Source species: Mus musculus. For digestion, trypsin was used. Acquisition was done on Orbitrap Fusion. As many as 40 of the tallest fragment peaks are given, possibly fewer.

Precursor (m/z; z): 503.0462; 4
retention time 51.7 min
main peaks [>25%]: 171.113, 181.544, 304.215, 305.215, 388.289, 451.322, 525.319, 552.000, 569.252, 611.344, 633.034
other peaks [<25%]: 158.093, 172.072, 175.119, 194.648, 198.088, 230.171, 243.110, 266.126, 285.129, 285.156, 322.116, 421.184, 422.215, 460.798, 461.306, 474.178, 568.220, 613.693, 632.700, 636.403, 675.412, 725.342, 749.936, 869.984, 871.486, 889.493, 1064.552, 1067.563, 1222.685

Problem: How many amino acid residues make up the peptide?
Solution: It has 13 residues.

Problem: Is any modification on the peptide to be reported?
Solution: Yes. Present: a TMTpro tag on K5 and a TMTpro tag on K12.

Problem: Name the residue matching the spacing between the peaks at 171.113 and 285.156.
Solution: For a gap of 114.043, the match is asparagine (N), with residue mass 114.043.

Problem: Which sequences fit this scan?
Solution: {"IGNAK(tmtpro)GDEALEK(tmtpro)R": "confident, 99%"}

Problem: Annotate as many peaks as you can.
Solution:
- y1-NH3, 158.093
- b2, 171.113
- y1, 175.119
- internal GNA, 243.110
- b3, 285.156
- y2^2, 304.215
- cleaved tag, 305.215
- y5^2, 460.798
- y6^2, 525.319
- y9^3, 552.000
- y8^2, 611.344
- y11^3, 613.693
- y12^3, 632.700
- y12^3 13C, 633.034
- internal GNAK(tmtpro), 675.412

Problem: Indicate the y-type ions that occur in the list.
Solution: y1, y2, y5, y6, y8, y9, y11 and y12.